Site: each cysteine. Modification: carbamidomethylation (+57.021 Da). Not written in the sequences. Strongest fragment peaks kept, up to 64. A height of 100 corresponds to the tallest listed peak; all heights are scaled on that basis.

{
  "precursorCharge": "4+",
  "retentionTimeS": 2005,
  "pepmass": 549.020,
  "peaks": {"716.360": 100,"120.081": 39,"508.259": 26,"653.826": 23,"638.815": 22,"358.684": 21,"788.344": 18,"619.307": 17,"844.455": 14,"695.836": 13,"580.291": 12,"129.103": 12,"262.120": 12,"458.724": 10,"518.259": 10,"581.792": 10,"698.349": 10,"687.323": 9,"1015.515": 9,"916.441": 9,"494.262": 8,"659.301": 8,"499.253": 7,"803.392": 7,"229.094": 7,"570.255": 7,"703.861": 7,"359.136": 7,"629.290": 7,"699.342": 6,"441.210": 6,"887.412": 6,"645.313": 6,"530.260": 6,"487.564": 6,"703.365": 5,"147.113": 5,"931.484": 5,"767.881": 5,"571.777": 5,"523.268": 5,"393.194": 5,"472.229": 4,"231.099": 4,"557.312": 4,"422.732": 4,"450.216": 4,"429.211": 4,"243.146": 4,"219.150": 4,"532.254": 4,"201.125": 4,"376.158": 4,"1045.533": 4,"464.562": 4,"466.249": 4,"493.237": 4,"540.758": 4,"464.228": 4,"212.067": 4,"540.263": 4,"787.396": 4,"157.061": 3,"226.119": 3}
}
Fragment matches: y1 at 147.113, y4 at 518.259, y5 at 619.307, y6 at 716.360, y6^2+ at 358.684, y7 at 803.392, b2 at 243.146, b7 at 787.396, b8 at 916.441, b8^2+ at 458.724, b9 at 1015.515, b9^2+ at 508.259, b10^2+ at 581.792, b11^2+ at 638.815, b12^2+ at 695.836, b12^3+ at 464.228, b13^3+ at 493.237, y1-18 at 129.103, y6-18 at 698.349, y7-18^2+ at 393.194, b2-17 at 226.119, b8-17^2+ at 450.216, b9-18^2+ at 499.253, b12-17^2+ at 687.323, int. NN at 229.094, int. TE at 231.099, int. FN at 262.120, int. NKAD at 429.211, int. PTNQ at 441.210, int. PTNQE at 570.255, imm(F) at 120.081, b12^3+ iso1 at 464.562
First choice: KNKADTEEVFNNSPTNQEK
Confidence: secure
Mods: none
Molecular formula: C91H145N27O36
Intensity explained: 66%
Protein: Probable methyltransferase-like protein 25 (METTL25, Q8N6Q8)
Order taken from the database: K1-N2, K3-E7, N16-E18

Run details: The sample derives from Homo sapiens. The fragmentation method was HCD.